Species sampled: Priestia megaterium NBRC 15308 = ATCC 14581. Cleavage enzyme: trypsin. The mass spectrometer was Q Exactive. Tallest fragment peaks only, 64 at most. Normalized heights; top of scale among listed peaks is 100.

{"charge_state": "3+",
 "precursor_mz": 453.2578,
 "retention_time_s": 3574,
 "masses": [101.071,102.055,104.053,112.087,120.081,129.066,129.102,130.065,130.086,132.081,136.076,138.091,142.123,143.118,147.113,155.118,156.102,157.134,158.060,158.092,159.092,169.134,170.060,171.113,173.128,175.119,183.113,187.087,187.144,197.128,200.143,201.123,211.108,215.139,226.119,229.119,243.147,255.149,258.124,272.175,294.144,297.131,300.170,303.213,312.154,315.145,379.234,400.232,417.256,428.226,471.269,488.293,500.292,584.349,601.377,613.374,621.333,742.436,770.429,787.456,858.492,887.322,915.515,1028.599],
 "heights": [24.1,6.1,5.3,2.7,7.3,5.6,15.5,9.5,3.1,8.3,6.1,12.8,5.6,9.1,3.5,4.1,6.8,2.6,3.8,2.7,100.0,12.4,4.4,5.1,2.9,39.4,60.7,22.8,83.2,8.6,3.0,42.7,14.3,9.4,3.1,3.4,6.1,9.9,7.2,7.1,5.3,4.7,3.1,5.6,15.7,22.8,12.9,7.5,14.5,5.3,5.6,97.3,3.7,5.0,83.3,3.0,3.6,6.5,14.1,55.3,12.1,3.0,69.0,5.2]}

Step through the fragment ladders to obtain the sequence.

At charge 3+, a precursor m/z of 453.2578 gives a neutral mass of 1356.752 Da.

y series | from C-terminus | start H2O + H+ (19.018):
y1 175.119: +156.101 = R
y2 303.213: +128.094 = K
y3 417.256: +114.043 = N
y4 488.293: +71.037 = A
y5 601.377: +113.084 = L/I
y6 787.456: +186.079 = W
y7 858.492: +71.036 = A
y8 915.515: +57.023 = G
y9 1028.599: +113.084 = L/I
Last y -> MH+ (whole peptide): 329.16 = an open gap

Together the steps give {329.16}LGAWLANKR, with each open stretch written as its mass. Each L may be isoleucine.

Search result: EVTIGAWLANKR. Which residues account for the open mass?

329.16: EVT, 329.159 by calculation
The peptide's calculated mass is 1356.751 Da.

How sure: secure
Marked peaks: immonium W = 159.092; y4 = 488.293; y5 = 601.377; internal TI-CO = 187.144; y8 = 915.515; y6 = 787.456; a2 = 201.123; y1 = 175.119; internal GA-CO = 101.071; internal GAW = 315.145; b3-H2O = 312.154; y3 = 417.256; b2-H2O = 211.108; y6-NH3 = 770.429; y7 = 858.492; internal TI = 215.139; internal IG-CO = 143.118; internal TI-H2O = 197.128; y3-NH3 = 400.232; internal AW = 258.124; internal WL-CO = 272.175; a1 = 102.055; y4-NH3 = 471.269; y2 = 303.213; internal GA = 129.066; internal IGAW = 428.226; y9 = 1028.599; internal IG = 171.113; y5-NH3 = 584.349; b2 = 229.119; internal WL = 300.170; y1-NH3 = 158.092; immonium R-NH3 = 112.087